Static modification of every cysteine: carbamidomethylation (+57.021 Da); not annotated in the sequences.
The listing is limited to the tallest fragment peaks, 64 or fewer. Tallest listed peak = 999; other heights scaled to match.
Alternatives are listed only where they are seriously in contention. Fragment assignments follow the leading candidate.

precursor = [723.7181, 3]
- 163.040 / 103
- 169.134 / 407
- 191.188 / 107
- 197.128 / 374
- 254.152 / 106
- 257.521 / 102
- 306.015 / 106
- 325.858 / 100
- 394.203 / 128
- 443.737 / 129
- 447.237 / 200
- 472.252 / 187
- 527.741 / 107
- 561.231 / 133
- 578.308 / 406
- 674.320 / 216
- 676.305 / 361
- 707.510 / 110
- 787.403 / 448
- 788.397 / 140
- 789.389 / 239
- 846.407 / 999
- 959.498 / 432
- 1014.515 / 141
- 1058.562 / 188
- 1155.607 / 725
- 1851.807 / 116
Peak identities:
y5: 447.237
y7: 676.305
y8: 789.389
y9: 846.407
y10: 959.498
y11: 1058.562
y12: 1155.607
y12 2+: 578.308
b5: 561.231
b6: 674.320
b7: 787.403
b10: 1014.515
int(PV-CO): 169.134
int(PV): 197.128
Ranked matches:
- VM(ox)DQALLVGAPVIGLNDSGGAR (confidence 0.90)
Modifications: oxidation on M2
Monoisotopic mass: 2168.1260 Da
Precursor mass error: +3.0 ppm
Matched intensity: 77%
From protein: Propionyl-CoA carboxylase beta chain, mitochondrial (RvY_14905-1, A0A1D1VXV0)
Taxon: Ramazzottius varieornatus
Observed mass: 2168.132 Da
Residues whose order the peaks leave open: V1-A5, V8-A10, N16-D17, S18-R22

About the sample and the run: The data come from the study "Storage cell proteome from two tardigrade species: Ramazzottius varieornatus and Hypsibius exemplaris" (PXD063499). Organisms in this study: Ramazzottius varieornatus and Hypsibius exemplaris. Sample details: material: storage cells; treatment: starved 48 h. The sample was digested using trypsin. MS2 spectra: HCD, acquired on Orbitrap Exploris 480.